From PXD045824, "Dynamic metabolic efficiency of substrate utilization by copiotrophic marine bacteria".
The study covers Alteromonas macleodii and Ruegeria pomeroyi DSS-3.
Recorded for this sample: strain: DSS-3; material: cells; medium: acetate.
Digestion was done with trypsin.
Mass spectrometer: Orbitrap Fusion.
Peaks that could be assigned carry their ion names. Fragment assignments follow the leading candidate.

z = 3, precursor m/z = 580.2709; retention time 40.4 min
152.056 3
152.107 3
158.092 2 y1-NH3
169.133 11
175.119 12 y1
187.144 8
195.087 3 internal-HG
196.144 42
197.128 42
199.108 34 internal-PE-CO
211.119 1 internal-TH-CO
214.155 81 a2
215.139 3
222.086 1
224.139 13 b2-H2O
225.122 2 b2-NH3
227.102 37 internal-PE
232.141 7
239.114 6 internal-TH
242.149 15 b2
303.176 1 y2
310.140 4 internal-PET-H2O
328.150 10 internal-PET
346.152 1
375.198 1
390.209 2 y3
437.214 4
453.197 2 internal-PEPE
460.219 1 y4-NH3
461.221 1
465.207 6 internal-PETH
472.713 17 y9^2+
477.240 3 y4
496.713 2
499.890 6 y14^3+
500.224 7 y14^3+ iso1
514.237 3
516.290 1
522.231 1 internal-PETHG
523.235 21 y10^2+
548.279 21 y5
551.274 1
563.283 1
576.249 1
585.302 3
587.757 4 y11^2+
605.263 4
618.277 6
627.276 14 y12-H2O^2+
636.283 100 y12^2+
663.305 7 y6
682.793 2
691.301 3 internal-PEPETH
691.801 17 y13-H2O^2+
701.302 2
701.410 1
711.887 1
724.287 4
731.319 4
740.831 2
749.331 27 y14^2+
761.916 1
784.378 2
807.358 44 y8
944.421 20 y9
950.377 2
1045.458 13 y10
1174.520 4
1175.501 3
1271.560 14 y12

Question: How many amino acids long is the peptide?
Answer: It contains 16 residues.

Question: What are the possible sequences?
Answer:
#1 QIPEPETHGSDASSQR: 99%